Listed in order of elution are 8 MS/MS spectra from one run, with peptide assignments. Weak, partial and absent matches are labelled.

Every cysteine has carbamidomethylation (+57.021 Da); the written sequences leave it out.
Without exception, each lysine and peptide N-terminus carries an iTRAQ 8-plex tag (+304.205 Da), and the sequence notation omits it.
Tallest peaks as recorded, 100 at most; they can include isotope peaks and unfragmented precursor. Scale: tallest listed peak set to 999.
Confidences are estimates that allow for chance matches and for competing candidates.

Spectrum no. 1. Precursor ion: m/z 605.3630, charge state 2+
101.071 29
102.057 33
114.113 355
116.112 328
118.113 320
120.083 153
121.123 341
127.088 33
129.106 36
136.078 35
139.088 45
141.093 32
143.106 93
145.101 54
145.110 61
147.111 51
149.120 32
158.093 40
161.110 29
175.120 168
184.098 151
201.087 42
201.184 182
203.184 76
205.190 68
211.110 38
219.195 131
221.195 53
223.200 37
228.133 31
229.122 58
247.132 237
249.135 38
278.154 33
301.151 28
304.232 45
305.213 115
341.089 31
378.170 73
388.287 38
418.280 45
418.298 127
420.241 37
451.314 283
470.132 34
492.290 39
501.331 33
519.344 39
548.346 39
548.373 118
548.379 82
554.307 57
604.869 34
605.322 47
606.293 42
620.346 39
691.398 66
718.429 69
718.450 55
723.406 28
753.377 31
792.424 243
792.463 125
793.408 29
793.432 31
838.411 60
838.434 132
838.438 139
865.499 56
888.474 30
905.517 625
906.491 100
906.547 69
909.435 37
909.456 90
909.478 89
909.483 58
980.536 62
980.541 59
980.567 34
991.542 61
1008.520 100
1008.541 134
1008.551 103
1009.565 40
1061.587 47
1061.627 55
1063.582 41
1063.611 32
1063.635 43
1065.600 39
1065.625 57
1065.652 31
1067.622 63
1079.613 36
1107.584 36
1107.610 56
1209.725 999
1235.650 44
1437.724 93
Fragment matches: 101.071 (Imm-Q), 114.113 (reporter ion), 116.112 (reporter ion), 118.113 (reporter ion), 121.123 (reporter ion), 158.093 (y(1)-NH3), 175.120 (y(1)), 305.213 (intact tag), 418.298 (b(1)), 492.290 (y(4)), 501.331 (b(2)-H2O), 519.344 (b(2)), 620.346 (y(5)), 691.398 (y(6)), 718.450 (b(4)), 792.424 (y(7)), 793.432 (y(7) isotope), 865.499 (b(5)), 1209.725 (prec)
Proposed sequence: LTAQFVAR
Confidence: fairly high, 90%
Could also be: none found
Formula: C48[13C]7H92N15[15N]O14

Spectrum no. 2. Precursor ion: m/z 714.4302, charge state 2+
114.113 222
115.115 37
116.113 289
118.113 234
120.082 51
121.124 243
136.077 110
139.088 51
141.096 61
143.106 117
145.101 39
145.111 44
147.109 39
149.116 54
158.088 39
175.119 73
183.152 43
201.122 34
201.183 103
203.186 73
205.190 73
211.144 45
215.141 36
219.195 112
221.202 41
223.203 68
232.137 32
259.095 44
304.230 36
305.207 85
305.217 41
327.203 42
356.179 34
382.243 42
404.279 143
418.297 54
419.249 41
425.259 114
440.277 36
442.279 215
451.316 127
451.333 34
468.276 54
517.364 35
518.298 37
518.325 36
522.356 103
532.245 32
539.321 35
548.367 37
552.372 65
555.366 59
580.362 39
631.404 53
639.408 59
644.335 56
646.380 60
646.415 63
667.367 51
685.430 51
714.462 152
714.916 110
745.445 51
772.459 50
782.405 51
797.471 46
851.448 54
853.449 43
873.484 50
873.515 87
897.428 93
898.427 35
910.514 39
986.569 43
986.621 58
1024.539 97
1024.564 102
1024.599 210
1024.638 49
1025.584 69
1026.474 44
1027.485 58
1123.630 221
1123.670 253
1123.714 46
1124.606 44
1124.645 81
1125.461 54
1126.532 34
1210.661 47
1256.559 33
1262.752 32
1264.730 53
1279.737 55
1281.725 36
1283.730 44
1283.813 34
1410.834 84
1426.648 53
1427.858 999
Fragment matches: 114.113 (reporter ion), 115.115 (reporter ion), 116.113 (reporter ion), 118.113 (reporter ion), 175.119 (y(1)), 232.137 (y(2)), 404.279 (b(1)), 425.259 (y(4)-NH3), 442.279 (y(4)), 518.325 (b(2)), 555.366 (y(5)), 631.404 (b(3)), 745.445 (b(4)), 797.471 (y(7)), 873.515 (b(5)), 1024.599 (y(9)), 1427.858 (prec)
Proposed sequence: VNLNQIPLGR
Confidence: high, 99%
Could also be: none found
Formula: C56[13C]7H110N19[15N]O17

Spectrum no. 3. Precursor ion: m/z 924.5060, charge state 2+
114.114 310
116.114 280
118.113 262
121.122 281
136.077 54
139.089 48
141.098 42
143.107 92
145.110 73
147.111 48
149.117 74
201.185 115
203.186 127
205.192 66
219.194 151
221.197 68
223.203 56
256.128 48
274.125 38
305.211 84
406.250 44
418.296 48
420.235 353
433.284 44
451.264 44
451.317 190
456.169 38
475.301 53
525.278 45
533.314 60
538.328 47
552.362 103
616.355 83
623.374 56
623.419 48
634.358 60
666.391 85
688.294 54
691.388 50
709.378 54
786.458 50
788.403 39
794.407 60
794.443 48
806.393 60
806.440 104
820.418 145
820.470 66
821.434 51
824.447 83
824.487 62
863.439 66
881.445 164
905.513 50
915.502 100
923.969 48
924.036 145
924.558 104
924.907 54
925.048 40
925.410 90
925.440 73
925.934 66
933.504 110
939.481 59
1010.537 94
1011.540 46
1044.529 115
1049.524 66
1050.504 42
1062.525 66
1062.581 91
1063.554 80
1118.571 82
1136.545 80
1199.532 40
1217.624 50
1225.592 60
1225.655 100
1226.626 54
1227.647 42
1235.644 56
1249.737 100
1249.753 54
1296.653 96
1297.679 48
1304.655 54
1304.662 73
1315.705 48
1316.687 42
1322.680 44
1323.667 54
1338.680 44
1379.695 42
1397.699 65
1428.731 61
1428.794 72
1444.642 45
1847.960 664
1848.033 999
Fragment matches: 114.114 (reporter ion), 116.114 (reporter ion), 118.113 (reporter ion), 121.122 (reporter ion), 136.077 (Imm-Y), 305.211 (intact tag), 420.235 (b(1)), 451.317 (y(1)), 533.314 (b(2)), 552.362 (y(2)), 616.355 (b(3)-H2O), 634.358 (b(3)), 691.388 (b(4)), 786.458 (y(4)), 820.418 (b(5)), 905.513 (a(6)), 915.502 (y(5)), 933.504 (b(6)), 1044.529 (b(7)-H2O), 1062.581 (b(7)), 1296.653 (b(9)), 1297.679 (y(9)-H2O), 1315.705 (y(9)), 1379.695 (b(10)-H2O), 1397.699 (b(10)), 1428.794 (y(10))
Proposed sequence: DLTGELEYATK
Confidence: high, 99%
Could also be: none found
Formula: C68[13C]14H134N18[15N]2O27

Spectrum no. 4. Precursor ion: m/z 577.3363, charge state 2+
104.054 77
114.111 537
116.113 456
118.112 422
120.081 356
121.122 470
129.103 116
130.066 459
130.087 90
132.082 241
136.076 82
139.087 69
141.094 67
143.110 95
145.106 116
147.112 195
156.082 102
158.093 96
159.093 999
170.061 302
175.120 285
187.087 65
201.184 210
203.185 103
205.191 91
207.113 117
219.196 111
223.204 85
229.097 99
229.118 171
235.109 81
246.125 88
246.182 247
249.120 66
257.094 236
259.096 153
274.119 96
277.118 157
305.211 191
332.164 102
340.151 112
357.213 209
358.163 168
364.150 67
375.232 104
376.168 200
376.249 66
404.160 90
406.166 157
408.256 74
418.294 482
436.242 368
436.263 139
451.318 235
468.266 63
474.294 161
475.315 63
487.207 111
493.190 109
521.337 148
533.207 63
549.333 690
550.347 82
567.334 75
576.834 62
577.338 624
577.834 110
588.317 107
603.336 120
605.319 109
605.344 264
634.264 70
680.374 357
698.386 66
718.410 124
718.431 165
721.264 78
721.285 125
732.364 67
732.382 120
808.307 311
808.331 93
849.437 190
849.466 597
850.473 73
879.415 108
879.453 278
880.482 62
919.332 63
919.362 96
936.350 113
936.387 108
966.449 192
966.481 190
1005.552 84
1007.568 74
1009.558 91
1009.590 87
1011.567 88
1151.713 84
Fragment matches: 104.054 (Imm-M), 114.111 (reporter ion), 116.113 (reporter ion), 118.112 (reporter ion), 121.122 (reporter ion), 158.093 (y(1)-NH3), 175.120 (y(1)), 408.256 (a(1)), 436.263 (b(1)), 521.337 (a(2)), 549.333 (b(2)), 577.338 (prec++), 577.834 (prec++ isotope), 588.317 (y(5)-NH3), 605.344 (y(5)), 718.431 (y(6)), 880.482 (b(5))
Proposed sequence: MLPSFVR
Confidence: fairly high, 90%
Could also be: none found
Formula: C46[13C]7H88N13[15N]O12S

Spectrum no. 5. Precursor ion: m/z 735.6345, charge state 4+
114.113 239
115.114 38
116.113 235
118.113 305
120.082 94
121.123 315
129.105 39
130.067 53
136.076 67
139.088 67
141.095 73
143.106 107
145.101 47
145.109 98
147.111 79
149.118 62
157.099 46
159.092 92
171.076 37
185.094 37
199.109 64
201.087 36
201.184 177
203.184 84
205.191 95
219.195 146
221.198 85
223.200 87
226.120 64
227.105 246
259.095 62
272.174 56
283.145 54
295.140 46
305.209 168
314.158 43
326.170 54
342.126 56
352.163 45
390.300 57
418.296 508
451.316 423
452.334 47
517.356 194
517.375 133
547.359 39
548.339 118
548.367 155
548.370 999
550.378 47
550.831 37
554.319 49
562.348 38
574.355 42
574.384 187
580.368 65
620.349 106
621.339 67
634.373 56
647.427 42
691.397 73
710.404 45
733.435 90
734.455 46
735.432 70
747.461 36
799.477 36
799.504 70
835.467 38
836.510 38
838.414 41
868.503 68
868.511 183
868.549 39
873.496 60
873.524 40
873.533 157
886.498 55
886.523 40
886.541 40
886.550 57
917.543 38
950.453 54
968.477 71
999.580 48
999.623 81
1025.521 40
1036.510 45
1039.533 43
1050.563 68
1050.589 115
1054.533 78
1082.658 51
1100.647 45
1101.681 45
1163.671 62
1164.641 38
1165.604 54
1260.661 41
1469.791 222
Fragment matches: 114.113 (reporter ion), 115.114 (reporter ion), 116.113 (reporter ion), 118.113 (reporter ion), 121.123 (reporter ion), 159.092 (Imm-W), 305.209 (intact tag), 326.170 (PEV internal), 342.126 (DPE internal), 390.300 (a(1)), 418.296 (b(1)), 451.316 (y(1)), 517.356 (b(2)), 548.370 (y(2)), 574.384 (b(3)), 647.427 (y(3)), 799.504 (b(5)), 868.511 (b(6)-H2O), 873.533 (y(5)), 886.523 (b(6)), 999.623 (b(7)), 1082.658 (b(8)-H2O), 1100.647 (b(8))
Proposed sequence: LVGPQSITCSESTTWDPEVPK
Confidence: high, 99%
Could also be: none found
Formula: C115[13C]14H207N31[15N]2O42S

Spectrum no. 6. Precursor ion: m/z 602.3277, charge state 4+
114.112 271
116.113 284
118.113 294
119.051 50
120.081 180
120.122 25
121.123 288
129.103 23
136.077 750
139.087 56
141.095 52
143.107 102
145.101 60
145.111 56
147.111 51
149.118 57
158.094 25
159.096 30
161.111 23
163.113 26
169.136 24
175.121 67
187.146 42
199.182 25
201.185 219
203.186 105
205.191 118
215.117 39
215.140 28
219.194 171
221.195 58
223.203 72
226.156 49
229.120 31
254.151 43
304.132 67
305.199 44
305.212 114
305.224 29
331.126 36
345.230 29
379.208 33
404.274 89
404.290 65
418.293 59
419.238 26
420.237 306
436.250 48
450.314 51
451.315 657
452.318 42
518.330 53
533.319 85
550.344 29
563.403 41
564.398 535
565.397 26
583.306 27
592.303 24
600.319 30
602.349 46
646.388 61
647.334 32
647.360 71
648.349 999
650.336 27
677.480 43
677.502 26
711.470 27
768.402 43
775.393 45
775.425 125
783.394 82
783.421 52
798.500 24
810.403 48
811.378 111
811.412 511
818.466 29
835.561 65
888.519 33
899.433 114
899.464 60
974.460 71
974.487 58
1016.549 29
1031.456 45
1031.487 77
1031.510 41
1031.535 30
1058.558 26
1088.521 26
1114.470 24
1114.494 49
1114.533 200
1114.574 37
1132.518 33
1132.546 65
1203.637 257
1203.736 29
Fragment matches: 114.112 (reporter ion), 116.113 (reporter ion), 118.113 (reporter ion), 120.122 (reporter ion), 121.123 (reporter ion), 136.077 (Imm-Y), 305.212 (intact tag), 331.126 (TGGD internal), 404.274 (b(1)), 451.315 (y(1)), 452.318 (y(1) isotope), 518.330 (b(2)), 564.398 (y(2)), 565.397 (y(2) isotope), 646.388 (b(3)), 711.470 (y(3)), 775.425 (b(4)), 798.500 (y(4)), 888.519 (b(5)), 1016.549 (b(7))
Proposed sequence: VNQELAGYTGGDVSFIK
Confidence: high, 99%
Could also be: none found
Formula: C94[13C]14H172N26[15N]2O33

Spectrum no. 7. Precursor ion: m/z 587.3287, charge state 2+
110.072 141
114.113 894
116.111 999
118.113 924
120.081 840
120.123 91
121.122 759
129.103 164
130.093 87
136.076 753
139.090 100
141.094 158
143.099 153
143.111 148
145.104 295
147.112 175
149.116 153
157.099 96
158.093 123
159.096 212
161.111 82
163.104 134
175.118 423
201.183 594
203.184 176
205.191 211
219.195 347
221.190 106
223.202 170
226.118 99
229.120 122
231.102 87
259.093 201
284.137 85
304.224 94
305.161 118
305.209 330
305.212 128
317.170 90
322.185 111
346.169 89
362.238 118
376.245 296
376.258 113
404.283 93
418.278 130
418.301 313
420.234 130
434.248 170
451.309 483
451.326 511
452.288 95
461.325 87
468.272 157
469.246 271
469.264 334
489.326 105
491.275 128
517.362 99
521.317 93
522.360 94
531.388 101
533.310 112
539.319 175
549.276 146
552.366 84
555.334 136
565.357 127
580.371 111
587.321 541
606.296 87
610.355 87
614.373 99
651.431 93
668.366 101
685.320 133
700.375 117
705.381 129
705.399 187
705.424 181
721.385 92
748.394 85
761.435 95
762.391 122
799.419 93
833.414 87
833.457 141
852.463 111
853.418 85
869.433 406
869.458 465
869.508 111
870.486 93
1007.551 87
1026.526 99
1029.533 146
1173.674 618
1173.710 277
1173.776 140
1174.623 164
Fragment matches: 114.113 (reporter ion), 116.111 (reporter ion), 118.113 (reporter ion), 121.122 (reporter ion), 158.093 (y(1)-NH3), 175.118 (y(1)), 305.161 (y(2)-NH3), 305.209 (intact tag), 322.185 (y(2)), 376.245 (b(1)), 461.325 (a(2)), 469.246 (y(3)), 489.326 (b(2)), 587.321 (prec++), 685.320 (y(5)), 705.399 (b(4)), 852.463 (b(5))
Proposed sequence: ALTDFFR
Confidence: fairly high, 90%
Could also be: none found
Formula: C48[13C]7H84N13[15N]O14

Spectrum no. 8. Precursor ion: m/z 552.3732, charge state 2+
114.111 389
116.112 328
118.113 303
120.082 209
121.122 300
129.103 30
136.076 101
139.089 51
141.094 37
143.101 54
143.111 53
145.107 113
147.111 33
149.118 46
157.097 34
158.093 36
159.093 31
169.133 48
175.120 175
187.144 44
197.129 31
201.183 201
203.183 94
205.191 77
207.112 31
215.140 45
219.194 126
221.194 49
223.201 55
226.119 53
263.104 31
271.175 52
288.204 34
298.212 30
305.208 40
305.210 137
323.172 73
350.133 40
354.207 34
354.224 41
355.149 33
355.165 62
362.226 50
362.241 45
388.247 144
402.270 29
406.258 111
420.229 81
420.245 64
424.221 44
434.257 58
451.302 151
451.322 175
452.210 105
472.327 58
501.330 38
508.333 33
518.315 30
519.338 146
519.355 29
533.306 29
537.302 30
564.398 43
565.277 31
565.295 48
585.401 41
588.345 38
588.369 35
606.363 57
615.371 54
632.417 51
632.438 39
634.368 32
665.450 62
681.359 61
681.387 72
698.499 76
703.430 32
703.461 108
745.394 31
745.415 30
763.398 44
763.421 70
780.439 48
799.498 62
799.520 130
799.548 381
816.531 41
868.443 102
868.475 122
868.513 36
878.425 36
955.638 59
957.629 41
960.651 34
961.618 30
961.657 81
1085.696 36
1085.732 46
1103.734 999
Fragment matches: 114.111 (reporter ion), 116.112 (reporter ion), 118.113 (reporter ion), 121.122 (reporter ion), 158.093 (y(1)-NH3), 175.120 (y(1)), 271.175 (y(2)-NH3), 288.204 (y(2)), 406.258 (b(1)), 472.327 (y(4)), 501.330 (b(2)-H2O), 519.338 (b(2)), 585.401 (y(5)), 632.438 (b(3)), 698.499 (y(6)), 703.461 (b(4))
Proposed sequence: TLLAILR
Confidence: very low, 20%
Could also be: TLLALLR (very low, 20%); TLLALIR (very low, 20%); TLLAIIR (very low, 20%)

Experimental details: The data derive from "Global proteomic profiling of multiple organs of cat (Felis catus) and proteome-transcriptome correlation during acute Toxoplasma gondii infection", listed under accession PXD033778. The specimen is from Felis catus. Tissue lysed in urea/thiourea, trypsin digestion, 8-plex iTRAQ labelling, SCX into 20 fractions, nanoLC on C18, TripleTOF 5600 data-dependent acquisition. Sample conditions: time: 7 days post-infection. Cleavage enzyme: trypsin. Mass spectrometer used: TripleTOF 5600.